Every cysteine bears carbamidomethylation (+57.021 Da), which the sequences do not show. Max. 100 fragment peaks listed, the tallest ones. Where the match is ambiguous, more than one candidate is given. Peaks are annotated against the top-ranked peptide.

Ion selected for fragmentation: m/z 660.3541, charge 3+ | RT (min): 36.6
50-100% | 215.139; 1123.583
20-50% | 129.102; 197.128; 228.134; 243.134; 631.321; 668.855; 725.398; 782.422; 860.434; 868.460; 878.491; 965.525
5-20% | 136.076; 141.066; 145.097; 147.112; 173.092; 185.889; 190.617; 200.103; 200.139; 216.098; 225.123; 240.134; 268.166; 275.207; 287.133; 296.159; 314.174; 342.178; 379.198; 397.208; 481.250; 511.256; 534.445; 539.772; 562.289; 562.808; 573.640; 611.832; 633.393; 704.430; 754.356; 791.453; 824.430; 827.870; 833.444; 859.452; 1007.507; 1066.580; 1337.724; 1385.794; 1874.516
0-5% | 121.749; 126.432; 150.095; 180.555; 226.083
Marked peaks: y1-18 at 129.102, int. AT-28 at 145.097, y1 at 147.112, int. AT at 173.092, int. NL-28 at 200.139, a2 at 215.139, int. TN at 216.098, b2-18 at 225.123, int. NL at 228.134, b2 at 243.134, y2 at 275.207, int. ATN at 287.133, b3-18 at 296.159, b3 at 314.174, int. NLN at 342.178, b4-18 at 397.208, b5-18 at 511.256, y13^2 at 611.832, y6 at 633.393, y14^2 at 668.855, y7 at 704.430, y15^2 at 725.398, y16^2 at 782.422, y8 at 791.453, y17-17^2 at 824.430, y18-18^2 at 859.452, y18^2 at 868.460, y9 at 878.491, y10 at 965.525, y11 at 1066.580, y12 at 1123.583
Plausible peptides:
1) ELATNLNVGTSSSAASSLKK as its M+1 isotope	very likely
PTMs: none
Elemental formula: C82H144N24O32
Theoretical neutral mass: 1977.0378 Da
Bonds covered: 15 of 19

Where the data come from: Sampled organism(s): Homo sapiens. Peptides were produced with trypsin as the protease. The method of fragmentation was HCD.